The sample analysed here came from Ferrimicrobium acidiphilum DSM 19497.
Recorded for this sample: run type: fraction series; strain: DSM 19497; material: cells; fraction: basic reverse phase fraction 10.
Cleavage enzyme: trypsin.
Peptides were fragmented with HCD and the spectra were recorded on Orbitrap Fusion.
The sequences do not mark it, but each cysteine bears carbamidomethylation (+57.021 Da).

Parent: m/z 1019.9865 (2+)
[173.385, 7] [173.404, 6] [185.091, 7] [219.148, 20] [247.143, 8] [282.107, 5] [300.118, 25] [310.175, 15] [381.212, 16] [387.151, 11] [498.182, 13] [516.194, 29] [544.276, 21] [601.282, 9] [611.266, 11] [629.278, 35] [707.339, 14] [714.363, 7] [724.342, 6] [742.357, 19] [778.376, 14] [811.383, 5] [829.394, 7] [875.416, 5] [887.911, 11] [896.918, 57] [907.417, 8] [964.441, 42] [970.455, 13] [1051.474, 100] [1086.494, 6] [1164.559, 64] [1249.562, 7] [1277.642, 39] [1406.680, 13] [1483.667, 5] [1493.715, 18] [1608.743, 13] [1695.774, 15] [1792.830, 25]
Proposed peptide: VFPSDSELLSGEAYYAYK
Probability: 99%
Not ruled out: none
Chemical formula: C95H135N19O31 | Theoretical neutral mass: 2037.9571 Da | Precursor mass error: +0.6 ppm | Backbone bonds with an ion: 16 of 17 | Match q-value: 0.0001 | Protein: Leucine-binding protein domain-containing protein (FEAC_21700, A0A0D8FSZ8) | Stretches of unproven order: Y17-K18
Fragment assignments: internal PS at 185.091 | a2 at 219.148 | b2 at 247.143 | internal PSD-H2O at 282.107 | internal PSD at 300.118 | y2 at 310.175 | y3 at 381.212 | internal PSDS at 387.151 | internal PSDSE at 516.194 | y4 at 544.276 | internal PSDSEL at 629.278 | y5 at 707.339 | y6 at 778.376 | b8 at 875.416 | y16-H2O++ at 887.911 | y16++ at 896.918 | y7 at 907.417 | y8 at 964.441 | y17++ at 970.455 | y9 at 1051.474 | y10 at 1164.559 | y11 at 1277.642 | y12 at 1406.680 | y13 at 1493.715 | y14 at 1608.743 | y15 at 1695.774 | y16 at 1792.830